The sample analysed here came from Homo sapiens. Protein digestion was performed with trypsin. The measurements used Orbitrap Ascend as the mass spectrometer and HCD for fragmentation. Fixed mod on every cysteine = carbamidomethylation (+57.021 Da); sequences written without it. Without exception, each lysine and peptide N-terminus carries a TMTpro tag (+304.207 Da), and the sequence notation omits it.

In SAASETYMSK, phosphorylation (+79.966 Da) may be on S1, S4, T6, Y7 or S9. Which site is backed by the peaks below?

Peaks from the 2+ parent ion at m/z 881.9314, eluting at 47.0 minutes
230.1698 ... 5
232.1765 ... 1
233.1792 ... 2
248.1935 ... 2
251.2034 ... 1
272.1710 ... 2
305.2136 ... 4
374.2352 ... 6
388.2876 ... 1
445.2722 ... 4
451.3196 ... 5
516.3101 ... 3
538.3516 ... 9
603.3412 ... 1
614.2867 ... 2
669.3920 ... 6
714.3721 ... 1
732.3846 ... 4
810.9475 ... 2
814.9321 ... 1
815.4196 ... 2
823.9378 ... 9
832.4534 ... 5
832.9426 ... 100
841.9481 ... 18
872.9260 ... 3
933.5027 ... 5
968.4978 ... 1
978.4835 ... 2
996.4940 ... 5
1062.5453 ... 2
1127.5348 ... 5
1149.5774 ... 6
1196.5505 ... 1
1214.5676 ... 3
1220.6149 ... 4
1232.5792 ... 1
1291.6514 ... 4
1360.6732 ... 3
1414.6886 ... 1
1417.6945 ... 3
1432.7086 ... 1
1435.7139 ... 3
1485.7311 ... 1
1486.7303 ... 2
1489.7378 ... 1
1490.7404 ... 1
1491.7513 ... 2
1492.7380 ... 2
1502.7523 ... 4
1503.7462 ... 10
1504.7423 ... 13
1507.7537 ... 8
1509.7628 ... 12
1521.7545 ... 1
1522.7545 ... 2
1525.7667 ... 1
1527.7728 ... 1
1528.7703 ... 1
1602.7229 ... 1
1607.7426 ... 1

Answer: S1 (S(+79.97)AASETYMSK). The observation of y7 at 1149.5774, y8 at 1220.6149 and y9 at 1291.6514 is consistent with S1 and inconsistent with S4. y5 at 933.5027, y7 at 1149.5774 and y8 at 1220.6149 can be explained by S1 but not by T6. Fits S1, not Y7: y4 at 832.4534, y5 at 933.5027 and y7 at 1149.5774.

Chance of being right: 0.99
Ion assignments: 832.9426 (prec-H3PO4^2+) | 538.3516 (y2) | 669.3920 (y3) | 1149.5774 (y7) | 933.5027 (y5) | 832.4534 (y4) | 996.4940 (b7-H3PO4) | 451.3196 (y1) | 1127.5348 (b8-H3PO4) | 445.2722 (b2-H3PO4) | 305.2136 (whole tag) | 732.3846 (b5-H3PO4) | 1220.6149 (y8) | 1291.6514 (y9) | 872.9260 (prec-H2O^2+) | 516.3101 (b3-H3PO4) | 1214.5676 (b9-H3PO4) | 1062.5453 (y6) | 614.2867 (b3) | 603.3412 (b4-H3PO4)